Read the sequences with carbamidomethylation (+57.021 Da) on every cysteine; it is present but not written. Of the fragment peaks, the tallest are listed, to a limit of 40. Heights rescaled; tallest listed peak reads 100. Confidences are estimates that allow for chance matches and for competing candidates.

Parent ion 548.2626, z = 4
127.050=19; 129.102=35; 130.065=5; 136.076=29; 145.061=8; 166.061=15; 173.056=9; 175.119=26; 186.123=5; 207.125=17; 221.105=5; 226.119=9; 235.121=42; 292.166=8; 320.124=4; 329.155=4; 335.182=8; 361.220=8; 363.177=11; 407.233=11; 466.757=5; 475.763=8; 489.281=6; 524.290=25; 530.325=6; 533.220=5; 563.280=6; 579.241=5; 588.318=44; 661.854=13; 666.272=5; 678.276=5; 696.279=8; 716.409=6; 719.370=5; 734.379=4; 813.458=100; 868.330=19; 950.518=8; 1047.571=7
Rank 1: GDYKDSSDFGAPHPQVQSVR - confident
Modified residues: none
Elemental formula: C94H140N28O33
Error: +3.4 ppm
Share of listed intensity explained: 77%
Bond coverage: 13 of 19
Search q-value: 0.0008
Protein's organism: Homo sapiens
Observed mass: 2189.021 Da
Annotation:
127.050=19 unassigned; 129.102=35 unassigned; 130.065=5 unassigned; 136.076=29 imm. Y; 145.061=8 a2; 166.061=15 unassigned; 173.056=9 b2; 175.119=26 y1; 186.123=5 unassigned; 207.125=17 internal-PH-CO; 221.105=5 unassigned; 226.119=9 internal-PQ; 235.121=42 internal-PH; 292.166=8 internal-YK; 320.124=4 internal-DFG; 329.155=4 unassigned; 335.182=8 unassigned; 361.220=8 y3; 363.177=11 internal-HPQ; 407.233=11 y7++; 466.757=5 y8-H2O++; 475.763=8 y8++; 489.281=6 y4; 524.290=25 y9++; 530.325=6 unassigned; 533.220=5 unassigned; 563.280=6 unassigned; 579.241=5 b5; 588.318=44 y11++; 661.854=13 y12++; 666.272=5 b6; 678.276=5 unassigned; 696.279=8 unassigned; 716.409=6 y6; 719.370=5 y13++; 734.379=4 unassigned; 813.458=100 y7; 868.330=19 b8; 950.518=8 y8; 1047.571=7 y9

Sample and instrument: The sample was obtained from Homo sapiens. The sample: material: lens fiber cells; extract: urea-insoluble fraction; lens region: inner nucleus. Digested with trypsin. Which instrument and fragmentation? Q Exactive and HCD.